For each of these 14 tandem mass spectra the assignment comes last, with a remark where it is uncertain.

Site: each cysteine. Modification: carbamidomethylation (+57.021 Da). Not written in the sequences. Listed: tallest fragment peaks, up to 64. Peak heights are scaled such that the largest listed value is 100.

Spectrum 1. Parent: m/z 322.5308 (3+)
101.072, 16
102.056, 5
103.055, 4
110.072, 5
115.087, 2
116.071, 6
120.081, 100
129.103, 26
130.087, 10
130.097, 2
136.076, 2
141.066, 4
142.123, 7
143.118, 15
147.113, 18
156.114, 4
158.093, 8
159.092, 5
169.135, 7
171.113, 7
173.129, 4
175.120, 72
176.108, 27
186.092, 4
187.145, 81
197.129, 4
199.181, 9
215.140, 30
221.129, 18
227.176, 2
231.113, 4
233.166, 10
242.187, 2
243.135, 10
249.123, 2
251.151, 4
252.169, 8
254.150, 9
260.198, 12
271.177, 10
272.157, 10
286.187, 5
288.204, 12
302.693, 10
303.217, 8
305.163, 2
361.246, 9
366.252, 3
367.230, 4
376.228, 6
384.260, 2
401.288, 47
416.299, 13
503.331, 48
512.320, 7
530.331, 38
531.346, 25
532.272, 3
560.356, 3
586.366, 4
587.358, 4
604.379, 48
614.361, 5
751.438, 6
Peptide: TLFTSLKR
Assignment confidence: 99%
Precursor mass error: +0.0 ppm; Intensity explained: 53%
Peak labels:
120.081  F immonium
158.093  y(1)-NH3
175.120  y(1)
187.145  a(2)
197.129  b(2)-H2O
215.140  b(2)
221.129  int FT-CO
231.113  int FT-H2O
242.187  int LK
249.123  int FT
252.169  y(4)++
286.187  y(2)-NH3
302.693  y(5)++
303.217  y(2)
376.228  y(6)++
416.299  y(3)
503.331  y(4)
586.366  y(5)-H2O
587.358  y(5)-NH3
604.379  y(5)

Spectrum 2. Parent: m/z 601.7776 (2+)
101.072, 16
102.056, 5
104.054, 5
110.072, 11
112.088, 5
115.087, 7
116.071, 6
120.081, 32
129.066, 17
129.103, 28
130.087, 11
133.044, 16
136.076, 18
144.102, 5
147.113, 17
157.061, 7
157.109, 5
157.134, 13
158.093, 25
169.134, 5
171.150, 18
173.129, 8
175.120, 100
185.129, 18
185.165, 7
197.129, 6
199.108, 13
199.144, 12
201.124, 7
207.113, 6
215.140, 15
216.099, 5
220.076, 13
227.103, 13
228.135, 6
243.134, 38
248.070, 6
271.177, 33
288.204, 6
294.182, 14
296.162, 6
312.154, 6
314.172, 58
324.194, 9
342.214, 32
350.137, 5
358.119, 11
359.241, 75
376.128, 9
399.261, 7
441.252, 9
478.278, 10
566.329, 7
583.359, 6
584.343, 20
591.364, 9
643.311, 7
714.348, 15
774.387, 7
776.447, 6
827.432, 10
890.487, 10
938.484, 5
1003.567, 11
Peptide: CSQLASDFFK
Assignment confidence: 99%
Precursor mass error: -2.6 ppm; Intensity explained: 23%
Peak labels:
101.072  Q immonium
120.081  F immonium
129.103  y(1)-H2O
130.087  y(1)-NH3
133.044  a(1)
147.113  y(1)
220.076  a(2)
248.070  b(2)
294.182  y(2)
358.119  b(3)-H2O
376.128  b(3)
441.252  y(3)
643.311  y(5)
714.348  y(6)
827.432  y(7)

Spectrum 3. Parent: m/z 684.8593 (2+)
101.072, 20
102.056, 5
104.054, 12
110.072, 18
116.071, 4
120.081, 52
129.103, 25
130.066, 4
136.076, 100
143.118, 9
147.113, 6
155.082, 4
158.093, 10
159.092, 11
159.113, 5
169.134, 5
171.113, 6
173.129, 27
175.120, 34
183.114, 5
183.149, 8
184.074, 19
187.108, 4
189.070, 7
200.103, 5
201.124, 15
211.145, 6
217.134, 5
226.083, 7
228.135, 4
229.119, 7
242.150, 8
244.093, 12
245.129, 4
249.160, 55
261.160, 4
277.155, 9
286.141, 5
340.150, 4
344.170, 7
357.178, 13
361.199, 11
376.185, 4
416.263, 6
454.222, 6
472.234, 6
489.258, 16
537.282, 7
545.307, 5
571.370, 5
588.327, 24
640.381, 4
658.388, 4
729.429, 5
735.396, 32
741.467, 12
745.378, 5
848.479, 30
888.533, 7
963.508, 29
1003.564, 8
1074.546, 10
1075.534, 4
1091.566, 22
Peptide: YLQDLFVQWR selected as M+1
Assignment confidence: 90%
Intensity explained: 66%
Peak labels:
101.072  Q immonium
120.081  F immonium
136.076  Y immonium
158.093  y(1)-NH3
159.092  W immonium
175.120  y(1)
201.124  int DL-CO
228.135  int VQ
229.119  int DL
242.150  int LQ
244.093  int QD
249.160  a(2)
261.160  int LF
277.155  b(2)
344.170  y(2)-NH3
357.178  int LQD
361.199  y(2)
376.185  int DLF
472.234  y(3)-NH3
489.258  y(3)
537.282  y(8)-H2O++
588.327  y(4)
735.396  y(5)
848.479  y(6)
963.508  y(7)
1074.546  y(8)-NH3
1091.566  y(8)

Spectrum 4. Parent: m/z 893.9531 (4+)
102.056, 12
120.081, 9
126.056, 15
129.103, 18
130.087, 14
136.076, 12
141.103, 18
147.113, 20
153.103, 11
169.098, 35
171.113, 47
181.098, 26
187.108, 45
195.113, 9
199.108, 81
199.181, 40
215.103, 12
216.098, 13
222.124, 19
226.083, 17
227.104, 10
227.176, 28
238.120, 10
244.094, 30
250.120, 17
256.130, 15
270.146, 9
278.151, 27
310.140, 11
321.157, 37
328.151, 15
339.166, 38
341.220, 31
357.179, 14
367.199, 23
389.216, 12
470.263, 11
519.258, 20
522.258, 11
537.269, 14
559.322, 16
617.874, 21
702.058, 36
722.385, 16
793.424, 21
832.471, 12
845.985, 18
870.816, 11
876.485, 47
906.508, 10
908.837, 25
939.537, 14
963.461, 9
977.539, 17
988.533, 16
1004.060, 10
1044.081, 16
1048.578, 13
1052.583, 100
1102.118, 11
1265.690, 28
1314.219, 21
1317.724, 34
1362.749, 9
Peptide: DVPT(+79.97)PASTPPPTEVPETLVQSDNRPRPLVSPAK
Assignment confidence: 50%
Next best: DVPTPAST(+79.97)PPPTEVPETLVQSDNRPRPLVSPAK 30%; DVPTPAS(+79.97)TPPPTEVPETLVQSDNRPRPLVSPAK 10%
The doubt is over which residue is modified.
Peak labels, assuming the first:
102.056  E immonium
129.103  y(1)-H2O
130.087  y(1)-NH3
147.113  y(1)
187.108  a(2)
215.103  b(2)
238.120  int PAS-H2O
256.130  int PAS
310.140  int PTE-H2O
328.151  int PTE
341.220  int LVQ
357.179  int PAST
522.258  int PPPTE
617.874  y(11)++
702.058  y(19)+++
832.471  y(15)++
876.485  y(24)+++
908.837  y(25)+++
939.537  y(17)++
1004.060  y(18)++
1044.081  y(19)-NH3++
1052.583  y(19)++
1102.118  y(20)++
1265.690  y(23)++
1314.219  y(24)++
1362.749  y(25)++

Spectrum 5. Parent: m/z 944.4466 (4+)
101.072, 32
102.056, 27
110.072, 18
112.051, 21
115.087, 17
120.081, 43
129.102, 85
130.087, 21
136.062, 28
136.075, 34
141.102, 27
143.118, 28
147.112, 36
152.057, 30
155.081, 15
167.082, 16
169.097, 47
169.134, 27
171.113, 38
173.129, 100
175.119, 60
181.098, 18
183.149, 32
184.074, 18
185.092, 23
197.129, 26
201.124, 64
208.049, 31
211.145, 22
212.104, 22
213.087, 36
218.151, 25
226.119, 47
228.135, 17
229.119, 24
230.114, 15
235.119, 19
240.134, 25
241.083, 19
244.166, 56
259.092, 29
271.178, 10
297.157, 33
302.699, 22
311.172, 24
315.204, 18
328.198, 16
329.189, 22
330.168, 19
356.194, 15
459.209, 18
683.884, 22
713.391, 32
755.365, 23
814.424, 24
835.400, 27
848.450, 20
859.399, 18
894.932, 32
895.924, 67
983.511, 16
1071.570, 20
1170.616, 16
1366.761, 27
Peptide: TVEEPQALEET(+79.97)AAVETSDVEEAPVVEKTPATEAPK
Assignment confidence: 35%
Next best: TVEEPQALEETAAVETS(+79.97)DVEEAPVVEKTPATEAPK 30%; TVEEPQALEETAAVET(+79.97)SDVEEAPVVEKTPATEAPK 20%
The doubt is over which residue is modified.
Peak labels, assuming the first:
101.072  Q immonium
102.056  E immonium
129.102  y(1)-H2O
130.087  y(1)-NH3
147.112  y(1)
173.129  a(2)
201.124  b(2)
244.166  y(2)
297.157  int PQA
315.204  y(3)
330.168  b(3)
459.209  b(4)
683.884  y(13)++
713.391  y(7)
755.365  b(7)
814.424  y(8)
848.450  y(16)++
1071.570  y(10)
1366.761  y(13)

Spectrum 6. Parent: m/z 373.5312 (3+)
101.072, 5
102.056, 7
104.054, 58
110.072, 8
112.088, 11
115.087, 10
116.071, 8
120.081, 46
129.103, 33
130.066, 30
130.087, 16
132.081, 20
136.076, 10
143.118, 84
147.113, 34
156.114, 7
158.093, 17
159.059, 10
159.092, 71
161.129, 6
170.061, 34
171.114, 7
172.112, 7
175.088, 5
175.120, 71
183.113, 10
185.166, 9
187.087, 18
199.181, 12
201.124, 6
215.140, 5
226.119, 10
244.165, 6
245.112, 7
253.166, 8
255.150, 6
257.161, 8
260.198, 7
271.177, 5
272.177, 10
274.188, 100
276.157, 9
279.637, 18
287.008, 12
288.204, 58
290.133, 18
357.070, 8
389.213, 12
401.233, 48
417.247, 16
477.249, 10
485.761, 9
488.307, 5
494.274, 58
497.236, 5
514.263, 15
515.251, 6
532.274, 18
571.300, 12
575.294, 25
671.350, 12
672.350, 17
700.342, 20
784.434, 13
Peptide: MWLRDELR
Assignment confidence: 99%
Precursor mass error: +1.4 ppm; Intensity explained: 41%
Peak labels:
102.056  E immonium
104.054  M immonium
112.088  R-NH3 immonium
158.093  y(1)-NH3
159.092  W immonium
175.120  y(1)
271.177  y(2)-NH3
288.204  y(2)
290.133  a(2)
401.233  y(6)++
417.247  y(3)
485.761  y(7)-NH3++
494.274  y(7)++
514.263  y(4)-H2O
515.251  y(4)-NH3
532.274  y(4)
571.300  int WLRD
671.350  y(5)-NH3
784.434  y(6)-NH3

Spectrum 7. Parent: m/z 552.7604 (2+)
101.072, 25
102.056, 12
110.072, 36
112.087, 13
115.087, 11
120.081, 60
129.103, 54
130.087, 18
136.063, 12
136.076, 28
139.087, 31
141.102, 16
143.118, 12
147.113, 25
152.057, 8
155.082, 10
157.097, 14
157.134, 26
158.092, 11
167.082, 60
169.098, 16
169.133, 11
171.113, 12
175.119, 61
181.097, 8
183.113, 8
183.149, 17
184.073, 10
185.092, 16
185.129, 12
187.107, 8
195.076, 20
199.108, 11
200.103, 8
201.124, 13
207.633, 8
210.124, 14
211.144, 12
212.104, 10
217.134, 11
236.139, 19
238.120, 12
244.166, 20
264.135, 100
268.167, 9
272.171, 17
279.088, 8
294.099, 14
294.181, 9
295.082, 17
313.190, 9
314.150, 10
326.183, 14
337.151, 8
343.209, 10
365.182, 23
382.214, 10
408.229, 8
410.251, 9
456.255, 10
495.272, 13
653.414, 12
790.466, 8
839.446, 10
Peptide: IAQFFSS(+79.97)PK
Assignment confidence: 55%
Next best: IAQFFS(+79.97)SPK 35%
The doubt is over which residue is modified.
Peak labels, assuming the first:
101.072  Q immonium
120.081  F immonium
129.103  y(1)-H2O
130.087  y(1)-NH3
147.113  y(1)
157.134  a(2)
185.129  b(2)
244.166  y(2)
313.190  b(3)

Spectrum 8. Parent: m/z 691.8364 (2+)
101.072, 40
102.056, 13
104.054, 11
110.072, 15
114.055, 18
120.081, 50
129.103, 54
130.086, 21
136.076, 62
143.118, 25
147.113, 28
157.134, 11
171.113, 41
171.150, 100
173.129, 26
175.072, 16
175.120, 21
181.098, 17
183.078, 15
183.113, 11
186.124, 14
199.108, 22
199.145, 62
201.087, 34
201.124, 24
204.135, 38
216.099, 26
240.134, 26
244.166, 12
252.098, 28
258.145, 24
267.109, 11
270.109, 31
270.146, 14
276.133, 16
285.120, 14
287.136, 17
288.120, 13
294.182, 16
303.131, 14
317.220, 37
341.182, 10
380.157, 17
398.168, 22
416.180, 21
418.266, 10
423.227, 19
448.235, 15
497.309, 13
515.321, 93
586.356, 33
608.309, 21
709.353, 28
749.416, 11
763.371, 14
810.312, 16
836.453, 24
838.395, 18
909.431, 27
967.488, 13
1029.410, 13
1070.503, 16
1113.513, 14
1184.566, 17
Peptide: (+42.01)-ASSQMSYAPTLGK
Assignment confidence: 99%
Precursor mass error: +2.5 ppm; Intensity explained: 44%
Peak labels:
101.072  Q immonium
104.054  M immonium
114.055  b(1)
129.103  y(1)-H2O
130.086  y(1)-NH3
136.076  Y immonium
147.113  y(1)
183.078  b(2)-H2O
186.124  y(2)-H2O
201.087  b(2)
204.135  y(2)
270.109  b(3)-H2O
270.146  int APT
285.120  int SSQ-H2O
288.120  b(3)
303.131  int SSQ
317.220  y(3)
398.168  b(4)-H2O
416.180  b(4)
418.266  y(4)
497.309  y(5)-H2O
515.321  y(5)
586.356  y(6)
749.416  y(7)
836.453  y(8)
967.488  y(9)

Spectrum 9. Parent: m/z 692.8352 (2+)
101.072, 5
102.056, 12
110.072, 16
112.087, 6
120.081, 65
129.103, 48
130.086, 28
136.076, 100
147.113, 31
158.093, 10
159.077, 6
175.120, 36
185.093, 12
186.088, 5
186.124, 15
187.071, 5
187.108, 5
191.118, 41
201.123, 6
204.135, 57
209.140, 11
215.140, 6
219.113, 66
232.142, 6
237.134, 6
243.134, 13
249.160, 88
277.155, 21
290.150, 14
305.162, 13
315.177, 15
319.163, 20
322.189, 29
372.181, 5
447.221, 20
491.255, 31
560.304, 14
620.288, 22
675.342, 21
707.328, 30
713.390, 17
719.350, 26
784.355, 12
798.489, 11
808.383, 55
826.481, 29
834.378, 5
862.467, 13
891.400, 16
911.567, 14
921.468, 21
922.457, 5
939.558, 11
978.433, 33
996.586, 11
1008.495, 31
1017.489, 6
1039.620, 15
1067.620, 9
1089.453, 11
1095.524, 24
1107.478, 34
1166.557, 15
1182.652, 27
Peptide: FAASSLTSEGATSR
Assignment confidence: 99%
Precursor mass error: -5.2 ppm; Intensity explained: 34%
Peak labels:
102.056  E immonium
112.087  R-NH3 immonium
120.081  F immonium
158.093  y(1)-NH3
175.120  y(1)
191.118  a(2)
219.113  b(2)
290.150  b(3)
491.255  y(5)
620.288  y(6)
707.328  y(7)
808.383  y(8)
921.468  y(9)
1008.495  y(10)
1095.524  y(11)
1166.557  y(12)

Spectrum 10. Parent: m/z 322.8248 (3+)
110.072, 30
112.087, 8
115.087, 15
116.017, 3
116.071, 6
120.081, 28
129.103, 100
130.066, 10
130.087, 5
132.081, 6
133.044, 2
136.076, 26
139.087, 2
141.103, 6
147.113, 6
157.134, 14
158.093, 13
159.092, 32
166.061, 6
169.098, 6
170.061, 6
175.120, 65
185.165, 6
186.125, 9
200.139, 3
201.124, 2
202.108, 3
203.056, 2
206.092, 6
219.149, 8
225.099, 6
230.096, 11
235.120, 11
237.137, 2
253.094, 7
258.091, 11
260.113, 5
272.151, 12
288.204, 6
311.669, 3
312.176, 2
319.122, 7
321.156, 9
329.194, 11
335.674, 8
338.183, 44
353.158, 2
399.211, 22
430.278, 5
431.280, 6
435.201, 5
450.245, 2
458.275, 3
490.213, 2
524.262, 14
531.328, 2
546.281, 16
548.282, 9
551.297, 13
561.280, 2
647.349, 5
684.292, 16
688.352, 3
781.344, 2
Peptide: GKPCWYR
Assignment confidence: 98%
Precursor mass error: -1.6 ppm; Intensity explained: 34%
Peak labels:
112.087  R-NH3 immonium
133.044  C(cam) immonium
136.076  Y immonium
158.093  y(1)-NH3
159.092  W immonium
169.098  b(2)-NH3
175.120  y(1)
186.125  b(2)
321.156  y(2)-NH3
338.183  y(2)
524.262  y(3)
684.292  y(4)
781.344  y(5)

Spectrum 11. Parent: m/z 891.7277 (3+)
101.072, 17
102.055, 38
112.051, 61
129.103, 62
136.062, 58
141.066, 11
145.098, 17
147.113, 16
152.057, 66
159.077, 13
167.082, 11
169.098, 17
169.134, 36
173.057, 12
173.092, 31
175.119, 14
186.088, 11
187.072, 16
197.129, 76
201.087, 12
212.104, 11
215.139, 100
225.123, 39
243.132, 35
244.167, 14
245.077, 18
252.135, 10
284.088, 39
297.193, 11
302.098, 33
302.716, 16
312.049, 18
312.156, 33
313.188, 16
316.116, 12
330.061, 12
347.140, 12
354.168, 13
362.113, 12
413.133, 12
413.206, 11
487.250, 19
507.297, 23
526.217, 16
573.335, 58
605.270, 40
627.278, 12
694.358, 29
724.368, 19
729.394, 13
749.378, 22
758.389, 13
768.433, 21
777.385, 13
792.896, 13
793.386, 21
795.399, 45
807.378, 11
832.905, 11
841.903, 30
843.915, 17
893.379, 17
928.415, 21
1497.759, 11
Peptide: ELEGDEAGTGTPVDTSSVTSS(+79.97)PSNKK
Assignment confidence: 50%
Next best: ELEGDEAGTGTPVDTSSVTS(+79.97)SPSNKK 10%; anything else 40%
The doubt is over which residue is modified.
Peak labels, assuming the first:
102.055  a(1)
129.103  y(1)-H2O
147.113  y(1)
215.139  a(2)
225.123  b(2)-H2O
243.132  b(2)
284.088  int EGD-H2O
302.098  int EGD
312.156  int PVD
316.116  int DEA
354.168  b(3)-H2O
413.206  int TPVD
526.217  b(5)-H2O
573.335  y(5)
729.394  y(7)-H3PO4
758.389  y(15)-H3PO4++
807.378  y(15)++
928.415  y(8)

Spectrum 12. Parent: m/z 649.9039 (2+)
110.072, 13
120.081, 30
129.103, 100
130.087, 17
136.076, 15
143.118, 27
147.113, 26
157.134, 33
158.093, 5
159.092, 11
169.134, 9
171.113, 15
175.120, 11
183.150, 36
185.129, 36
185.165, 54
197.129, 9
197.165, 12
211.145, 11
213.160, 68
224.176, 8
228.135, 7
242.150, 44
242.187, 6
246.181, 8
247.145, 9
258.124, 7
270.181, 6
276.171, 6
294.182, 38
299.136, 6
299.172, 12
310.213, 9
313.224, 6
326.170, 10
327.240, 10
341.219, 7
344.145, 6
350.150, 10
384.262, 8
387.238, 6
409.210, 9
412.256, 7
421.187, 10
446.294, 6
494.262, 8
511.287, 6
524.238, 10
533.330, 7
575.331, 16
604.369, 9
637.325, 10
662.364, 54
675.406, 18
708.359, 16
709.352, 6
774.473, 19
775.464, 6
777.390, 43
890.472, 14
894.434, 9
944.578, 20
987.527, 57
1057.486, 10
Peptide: ALGIGIVAASSIVK
Assignment confidence: 99%
Precursor mass error: -2.8 ppm; Intensity explained: 33%
Peak labels:
129.103  y(1)-H2O
130.087  y(1)-NH3
147.113  y(1)
157.134  a(2)
185.129  b(2)
228.135  int GIG
242.150  b(3)
246.181  y(2)
270.181  int GIV
341.219  int LGIG
384.262  a(5)
412.256  b(5)
446.294  y(4)
533.330  y(5)
604.369  y(6)
675.406  y(7)
774.473  y(8)
944.578  y(10)

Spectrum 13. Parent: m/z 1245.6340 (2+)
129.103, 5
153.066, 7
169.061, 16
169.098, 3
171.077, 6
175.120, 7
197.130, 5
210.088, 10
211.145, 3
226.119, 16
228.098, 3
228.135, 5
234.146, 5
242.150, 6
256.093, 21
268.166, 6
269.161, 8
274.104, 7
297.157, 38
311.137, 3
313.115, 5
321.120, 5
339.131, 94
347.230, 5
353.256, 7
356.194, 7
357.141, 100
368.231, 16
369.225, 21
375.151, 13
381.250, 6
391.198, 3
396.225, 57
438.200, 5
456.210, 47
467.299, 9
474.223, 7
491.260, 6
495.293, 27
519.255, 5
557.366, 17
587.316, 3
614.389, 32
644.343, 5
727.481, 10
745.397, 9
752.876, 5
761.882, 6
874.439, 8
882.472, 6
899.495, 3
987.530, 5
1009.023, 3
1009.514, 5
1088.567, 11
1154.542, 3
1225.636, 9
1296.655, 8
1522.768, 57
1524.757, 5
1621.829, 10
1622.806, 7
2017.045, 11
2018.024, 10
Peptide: (+42.01)-SGSTVPAGAVVPEAHTIETFQPPR
Assignment confidence: 99%
Precursor mass error: -0.6 ppm; Intensity explained: 62%
Peak labels:
169.061  b(2)-H2O
169.098  int PA
175.120  y(1)
197.130  int VP
226.119  int QP
228.135  int GAV
256.093  b(3)-H2O
268.166  int VPA
274.104  b(3)
297.157  int PAGA
357.141  b(4)-H2O
369.225  y(3)
375.151  b(4)
396.225  int PAGAV
456.210  b(5)-H2O
474.223  b(5)
495.293  int PAGAVV
644.343  y(5)
745.397  y(6)
752.876  y(13)-H2O++
761.882  y(13)++
874.439  y(7)
987.530  y(8)
1009.023  y(19)++
1088.567  y(9)
1225.636  y(10)
1296.655  y(11)
1522.768  y(13)
1621.829  y(14)
2017.045  y(19)

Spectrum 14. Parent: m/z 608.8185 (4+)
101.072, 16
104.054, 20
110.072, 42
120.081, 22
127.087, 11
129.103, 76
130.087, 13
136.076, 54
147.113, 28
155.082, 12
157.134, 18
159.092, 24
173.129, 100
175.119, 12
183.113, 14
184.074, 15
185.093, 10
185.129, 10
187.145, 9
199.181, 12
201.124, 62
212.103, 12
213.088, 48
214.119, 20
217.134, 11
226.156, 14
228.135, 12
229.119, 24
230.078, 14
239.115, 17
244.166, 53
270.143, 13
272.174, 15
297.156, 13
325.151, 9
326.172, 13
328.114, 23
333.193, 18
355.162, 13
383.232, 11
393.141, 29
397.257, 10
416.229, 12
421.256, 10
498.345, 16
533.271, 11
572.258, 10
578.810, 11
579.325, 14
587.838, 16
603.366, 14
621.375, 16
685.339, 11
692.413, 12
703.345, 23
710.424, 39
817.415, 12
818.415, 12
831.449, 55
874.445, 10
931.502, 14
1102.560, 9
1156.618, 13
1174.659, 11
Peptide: SLSLLSSGTMAIDPDIPEAHHLK
Assignment confidence: 60%
Next best: anything else 40%
Peak labels:
104.054  M immonium
110.072  H immonium
129.103  y(1)-H2O
130.087  y(1)-NH3
147.113  y(1)
173.129  a(2)
183.113  b(2)-H2O
201.124  b(2)
270.143  b(3)-H2O
326.172  int IDP
328.114  int DPD
383.232  b(4)-H2O
397.257  y(3)
416.229  y(7)++
572.258  int PEAHH
578.810  y(10)++
685.339  int PEAHHL
831.449  y(7)
1156.618  y(10)

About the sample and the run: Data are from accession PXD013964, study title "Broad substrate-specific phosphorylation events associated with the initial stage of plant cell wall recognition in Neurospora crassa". Sample: Neurospora crassa. Protein cleavage by trypsin. Tandem mass spectra were obtained on Q Exactive.